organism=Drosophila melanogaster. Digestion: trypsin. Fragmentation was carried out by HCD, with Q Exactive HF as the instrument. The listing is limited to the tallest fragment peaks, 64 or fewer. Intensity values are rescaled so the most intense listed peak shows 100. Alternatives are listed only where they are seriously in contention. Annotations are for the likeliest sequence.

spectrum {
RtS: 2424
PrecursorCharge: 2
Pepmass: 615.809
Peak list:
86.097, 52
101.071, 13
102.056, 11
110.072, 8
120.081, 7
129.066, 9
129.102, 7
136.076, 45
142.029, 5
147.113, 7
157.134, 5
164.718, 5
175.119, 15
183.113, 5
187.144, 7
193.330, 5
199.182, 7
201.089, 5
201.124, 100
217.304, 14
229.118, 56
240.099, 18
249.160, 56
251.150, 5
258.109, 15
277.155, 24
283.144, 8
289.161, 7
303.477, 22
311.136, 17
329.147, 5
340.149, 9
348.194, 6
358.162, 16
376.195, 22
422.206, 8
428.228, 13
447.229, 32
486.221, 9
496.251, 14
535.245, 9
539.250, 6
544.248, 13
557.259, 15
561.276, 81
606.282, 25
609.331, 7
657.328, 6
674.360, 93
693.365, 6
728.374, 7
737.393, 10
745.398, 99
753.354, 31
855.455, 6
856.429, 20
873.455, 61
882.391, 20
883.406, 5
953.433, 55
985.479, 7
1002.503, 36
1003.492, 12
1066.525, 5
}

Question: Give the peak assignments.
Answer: 86.097 [imm. L/I], 101.071 [imm. Q], 102.056 [imm. E], 175.119 [y1+], 201.124 [a2+], 229.118 [b2+], 240.099 [internal EQ-H2O], 258.109 [internal EQ], 289.161 [y2+], 311.136 [internal EQA-H2O], 329.147 [internal EQA], 340.149 [b3-H2O+], 358.162 [b3+], 376.195 [y3+], 428.228 [y8-H2O++], 447.229 [y4+], 486.221 [b4+], 539.250 [b5-H2O+], 544.248 [y5-NH3+], 557.259 [b5+], 561.276 [y5+], 657.328 [y6-NH3+], 674.360 [y6+], 728.374 [y7-NH3+], 745.398 [y7+], 856.429 [y8-NH3+], 873.455 [y8+], 985.479 [y9-NH3+], 1002.503 [y9+]

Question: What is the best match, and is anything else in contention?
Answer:
#1 DLEQALNASNR | very strong, 99%
Likely interfering peptide: YLAEFATGSDR, 2+, precursor 615.29. Ions: 277.155 [b2+], 348.194 [b3+], 535.245 [y5+], 606.282 [y6+], 753.354 [y7+], 882.391 [y8+], 953.433 [y9+], 1066.525 [y10+]